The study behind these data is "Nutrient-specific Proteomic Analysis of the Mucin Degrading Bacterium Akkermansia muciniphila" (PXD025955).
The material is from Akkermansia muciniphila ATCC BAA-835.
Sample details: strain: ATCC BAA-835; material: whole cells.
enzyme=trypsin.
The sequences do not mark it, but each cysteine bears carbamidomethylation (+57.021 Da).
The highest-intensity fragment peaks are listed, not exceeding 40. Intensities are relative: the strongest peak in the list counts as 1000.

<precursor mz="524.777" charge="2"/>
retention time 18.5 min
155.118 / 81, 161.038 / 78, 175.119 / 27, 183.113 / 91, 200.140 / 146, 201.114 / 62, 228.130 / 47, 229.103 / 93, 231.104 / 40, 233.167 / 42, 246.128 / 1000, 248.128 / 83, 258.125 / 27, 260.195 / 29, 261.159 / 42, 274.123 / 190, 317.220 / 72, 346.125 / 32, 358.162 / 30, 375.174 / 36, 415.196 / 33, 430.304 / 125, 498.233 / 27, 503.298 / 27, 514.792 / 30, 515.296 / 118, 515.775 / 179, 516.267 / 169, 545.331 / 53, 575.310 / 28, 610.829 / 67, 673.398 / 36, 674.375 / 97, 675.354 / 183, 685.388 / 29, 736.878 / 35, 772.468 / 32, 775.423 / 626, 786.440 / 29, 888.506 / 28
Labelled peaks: a(2)+ (246.128) | y(2)+ (260.195) | b(2)+ (274.123) | y(3)+ (317.220) | TED internal (346.125) | EDL internal (358.162) | b(3)+ (375.174) | y(4)+ (430.304) | y(5)+ (545.331) | y(6)+ (674.375) | y(7)+ (775.423) | y(8)+ (888.506)
Candidate: CITEDLGIK (confidence 90%)
Explained intensity: 55%; Bonds covered: 7 of 8; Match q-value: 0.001; Taxon: Akkermansia muciniphila; Measured neutral mass: 1047.539 Da